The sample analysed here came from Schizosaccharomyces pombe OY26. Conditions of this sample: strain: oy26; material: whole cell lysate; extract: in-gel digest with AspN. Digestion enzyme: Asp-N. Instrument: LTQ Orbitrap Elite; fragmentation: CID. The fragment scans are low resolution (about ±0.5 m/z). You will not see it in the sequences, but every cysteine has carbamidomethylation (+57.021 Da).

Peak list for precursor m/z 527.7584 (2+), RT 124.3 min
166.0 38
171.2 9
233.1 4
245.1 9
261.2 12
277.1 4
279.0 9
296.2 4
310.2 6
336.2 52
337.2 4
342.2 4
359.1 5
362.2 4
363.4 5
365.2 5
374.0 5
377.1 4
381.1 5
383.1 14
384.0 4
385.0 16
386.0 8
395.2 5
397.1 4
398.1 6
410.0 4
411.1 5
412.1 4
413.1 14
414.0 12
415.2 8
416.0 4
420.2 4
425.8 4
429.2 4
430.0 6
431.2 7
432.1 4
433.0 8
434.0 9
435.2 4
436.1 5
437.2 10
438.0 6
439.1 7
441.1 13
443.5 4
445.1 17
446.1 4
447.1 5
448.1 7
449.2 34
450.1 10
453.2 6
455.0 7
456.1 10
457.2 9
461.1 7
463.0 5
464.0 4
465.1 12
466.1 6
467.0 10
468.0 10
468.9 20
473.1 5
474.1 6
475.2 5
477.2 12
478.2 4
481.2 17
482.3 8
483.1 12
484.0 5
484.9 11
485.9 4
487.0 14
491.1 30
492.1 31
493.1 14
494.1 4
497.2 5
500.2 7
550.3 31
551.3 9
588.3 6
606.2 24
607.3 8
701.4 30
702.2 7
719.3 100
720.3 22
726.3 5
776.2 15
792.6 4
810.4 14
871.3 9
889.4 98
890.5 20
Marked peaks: 166.0: y1 | 245.1: b2 | 261.2: y2-H2O | 336.2: y3 | 342.2: b3 | 449.2: y4 | 450.1: y4+i | 477.2: a4 | 550.3: y5 | 551.3: y5+i | 588.3: b5-H2O | 606.2: b5 | 607.3: b5+i | 701.4: b6-H2O | 702.2: b6-H2O+i | 719.3: b6 | 720.3: b6+i | 776.2: b7 | 810.4: y7 | 871.3: b8-H2O | 889.4: b8 | 890.5: b8+i
Proposed peptide: DEPYTLGLF
Estimated confidence: 0.99
Modified residues: none | Formula: C50H71N9O16 | Monoisotopic mass: 1053.5019 Da | Mass error: +0.4 ppm | Matched intensity: 48% | Organism: Schizosaccharomyces pombe | Precursor neutral mass: 1053.502 Da